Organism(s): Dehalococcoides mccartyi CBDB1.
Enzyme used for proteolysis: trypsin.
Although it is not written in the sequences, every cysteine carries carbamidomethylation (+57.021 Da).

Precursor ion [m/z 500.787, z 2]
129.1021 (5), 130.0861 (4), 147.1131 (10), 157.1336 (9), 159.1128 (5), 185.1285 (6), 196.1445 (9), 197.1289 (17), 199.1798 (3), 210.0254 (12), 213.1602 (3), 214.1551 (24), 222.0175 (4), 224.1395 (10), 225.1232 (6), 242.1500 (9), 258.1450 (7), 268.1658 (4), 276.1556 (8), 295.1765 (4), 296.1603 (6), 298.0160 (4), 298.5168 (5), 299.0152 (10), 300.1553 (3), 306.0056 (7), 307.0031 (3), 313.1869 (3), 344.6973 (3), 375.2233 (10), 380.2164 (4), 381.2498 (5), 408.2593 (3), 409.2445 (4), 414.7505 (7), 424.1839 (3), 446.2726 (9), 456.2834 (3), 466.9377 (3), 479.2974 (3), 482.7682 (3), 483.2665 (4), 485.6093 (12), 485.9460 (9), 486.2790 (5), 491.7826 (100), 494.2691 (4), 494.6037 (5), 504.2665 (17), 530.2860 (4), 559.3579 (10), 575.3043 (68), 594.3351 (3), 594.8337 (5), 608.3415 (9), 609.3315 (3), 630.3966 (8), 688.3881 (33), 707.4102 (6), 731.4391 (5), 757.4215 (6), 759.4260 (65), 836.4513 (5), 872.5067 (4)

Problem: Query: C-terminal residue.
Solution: K (lysine).

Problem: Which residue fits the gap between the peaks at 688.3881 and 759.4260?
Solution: They sit 71.0379 apart, and that matches alanine (A) (residue mass 71.0371).

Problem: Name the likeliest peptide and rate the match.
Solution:
- QLALAEVEK (very strong, 99%)

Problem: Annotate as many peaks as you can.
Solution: 147.1131 is y1, 276.1556 is y2, 375.2233 is y3, 504.2665 is y4, 575.3043 is y5, 688.3881 is y6, 344.6973 is y6^2+, 759.4260 is y7, 380.2164 is y7^2+, 872.5067 is y8, 242.1500 is b2, 313.1869 is b3, 129.1021 is y1-H2O, 130.0861 is y1-NH3, 258.1450 is y2-H2O, 224.1395 is b2-H2O, 225.1232 is b2-NH3, 295.1765 is b3-H2O, 296.1603 is b3-NH3, 408.2593 is b4-H2O, 409.2445 is b4-NH3, 479.2974 is b5-H2O, 608.3415 is b6-H2O, 707.4102 is b7-H2O, 836.4513 is b8-H2O, 214.1551 is a2, 491.7826 is p-H2O^2+, 157.1336 is int LA-CO, 185.1285 is int LA, 300.1553 is int AEV

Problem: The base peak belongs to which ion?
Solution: m/z 491.7826 represents p-H2O^2+, namely the whole peptide after loss of water.